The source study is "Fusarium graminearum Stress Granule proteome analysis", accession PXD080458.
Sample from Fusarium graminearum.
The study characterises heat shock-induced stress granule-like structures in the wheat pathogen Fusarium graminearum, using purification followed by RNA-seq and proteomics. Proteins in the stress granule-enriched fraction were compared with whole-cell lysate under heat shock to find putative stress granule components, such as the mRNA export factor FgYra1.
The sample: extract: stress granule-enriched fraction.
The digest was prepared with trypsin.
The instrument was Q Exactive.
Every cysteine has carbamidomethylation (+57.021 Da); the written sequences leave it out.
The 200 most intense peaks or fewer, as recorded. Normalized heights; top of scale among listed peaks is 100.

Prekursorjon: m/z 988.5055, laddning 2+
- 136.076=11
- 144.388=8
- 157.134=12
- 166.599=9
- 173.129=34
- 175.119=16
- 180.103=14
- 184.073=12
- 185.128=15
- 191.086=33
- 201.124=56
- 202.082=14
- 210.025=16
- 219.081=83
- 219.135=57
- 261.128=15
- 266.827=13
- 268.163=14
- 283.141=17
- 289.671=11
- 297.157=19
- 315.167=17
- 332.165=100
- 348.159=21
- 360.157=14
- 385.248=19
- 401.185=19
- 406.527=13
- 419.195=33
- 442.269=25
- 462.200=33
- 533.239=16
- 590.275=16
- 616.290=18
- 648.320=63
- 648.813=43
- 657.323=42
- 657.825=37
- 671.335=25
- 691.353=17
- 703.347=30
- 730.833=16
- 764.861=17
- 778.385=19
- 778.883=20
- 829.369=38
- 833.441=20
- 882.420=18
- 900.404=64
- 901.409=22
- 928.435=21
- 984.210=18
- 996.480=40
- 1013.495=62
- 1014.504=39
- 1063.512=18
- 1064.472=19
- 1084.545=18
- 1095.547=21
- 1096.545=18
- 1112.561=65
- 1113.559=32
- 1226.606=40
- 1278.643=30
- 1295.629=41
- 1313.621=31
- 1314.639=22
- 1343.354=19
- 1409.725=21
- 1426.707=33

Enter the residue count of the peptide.
18 amino acid residues.

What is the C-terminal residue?
L/I (leucine or isoleucine).

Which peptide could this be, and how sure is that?
ALKENDNDIVNSIM[Oxidation]ALSI, probability 0.99

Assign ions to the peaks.
157.134 is a2, 184.073 is int. NS-H2O, 185.128 is b2, 191.086 is int. M[Oxidation]A-CO, 201.124 is y2-H2O, 202.082 is int. NS, 219.081 is int. M[Oxidation]A, 219.135 is y2, 261.128 is int. IM[Oxidation], 297.157 is int. NSI-H2O, 315.167 is int. NSI, 332.165 is int. IM[Oxidation]A, 348.159 is int. SIM[Oxidation], 385.248 is y4-H2O, 419.195 is int. SIM[Oxidation]A, 442.269 is b4, 462.200 is int. NSIM[Oxidation], 648.320 is b12-H2O^2, 648.813 is b12-NH3^2, 657.323 is b12^2, 657.825 is b12^2 iso1, 671.335 is b6, 778.385 is b14-H2O^2, 778.883 is b14-H2O^2 iso1, 900.404 is b8, 901.409 is b8 iso1, 996.480 is b9-NH3, 1013.495 is b9, 1014.504 is b9 iso1, 1095.547 is b10-NH3, 1096.545 is b10-NH3 iso1, 1112.561 is b10, 1113.559 is b10 iso1, 1226.606 is b11, 1295.629 is b12-H2O, 1313.621 is b12, 1426.707 is b13

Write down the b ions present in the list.
b2, b4, b6, b8, b9, b10, b11, b12 and b13.

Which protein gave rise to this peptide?
Nascent polypeptide-associated complex subunit alpha (EGD2, Q4I2J8, Gibberella zeae), residues 192 to 209.

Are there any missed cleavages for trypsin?
1, located after K3.

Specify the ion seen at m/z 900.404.
m/z 900.404 corresponds to b8, i.e. the first 8 residues (ALKENDND), charge 1+.